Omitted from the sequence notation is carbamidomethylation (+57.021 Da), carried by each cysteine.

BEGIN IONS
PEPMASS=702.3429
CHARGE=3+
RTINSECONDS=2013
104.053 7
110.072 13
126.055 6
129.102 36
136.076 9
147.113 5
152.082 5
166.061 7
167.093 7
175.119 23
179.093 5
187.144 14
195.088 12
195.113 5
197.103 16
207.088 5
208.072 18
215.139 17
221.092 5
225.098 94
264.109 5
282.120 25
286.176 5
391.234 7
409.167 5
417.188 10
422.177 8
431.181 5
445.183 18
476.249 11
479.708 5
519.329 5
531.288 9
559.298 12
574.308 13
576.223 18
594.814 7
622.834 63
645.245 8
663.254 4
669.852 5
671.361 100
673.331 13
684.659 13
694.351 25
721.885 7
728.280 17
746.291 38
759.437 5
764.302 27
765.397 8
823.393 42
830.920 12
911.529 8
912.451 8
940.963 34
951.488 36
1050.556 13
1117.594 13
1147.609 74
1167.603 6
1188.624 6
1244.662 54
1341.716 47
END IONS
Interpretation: SHGYMSTPPPVKEYLQDR
Estimated probability: 0.99
Monoisotopic mass: 2104.0048 Da; Bond coverage: 15 of 17; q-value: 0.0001; Stretches of unproven order: L15-D17
Marked peaks: 175.119: y1; 531.288: y4; 694.351: y5; 823.393: y6; 951.488: y7; 476.249: y7++; 1050.556: y8; 1147.609: y9; 574.308: y9++; 1244.662: y10; 622.834: y10++; 1341.716: y11; 671.361: y11++; 721.885: y12++; 765.397: y13++; 830.920: y14++; 912.451: y15++; 940.963: y16++; 673.331: y17+++; 225.098: b2; 282.120: b3; 445.183: b4; 576.223: b5; 663.254: b6; 764.302: b7; 431.181: b8++; 479.708: b9++; 207.088: b2-H2O; 264.109: b3-H2O; 645.245: b6-H2O; 746.291: b7-H2O; 422.177: b8-H2O++; 197.103: a2; 417.188: a4; 167.093: int HG-CO; 195.088: int HG; 195.113: int PP; 221.092: int GY; 391.234: int PPPV; 519.329: int PPPVK; 104.053: Imm-M; 110.072: Imm-H; 136.076: Imm-Y

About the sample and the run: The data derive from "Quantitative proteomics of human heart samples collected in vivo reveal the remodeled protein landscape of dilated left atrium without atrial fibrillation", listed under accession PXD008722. The sample comes from Homo sapiens. The sample: material: right atrium biopsy; clinical group: mitral valve regurgitation; fraction: 6. Protease for the digest: trypsin. The instrument in this experiment was Q Exactive; ions were fragmented by HCD.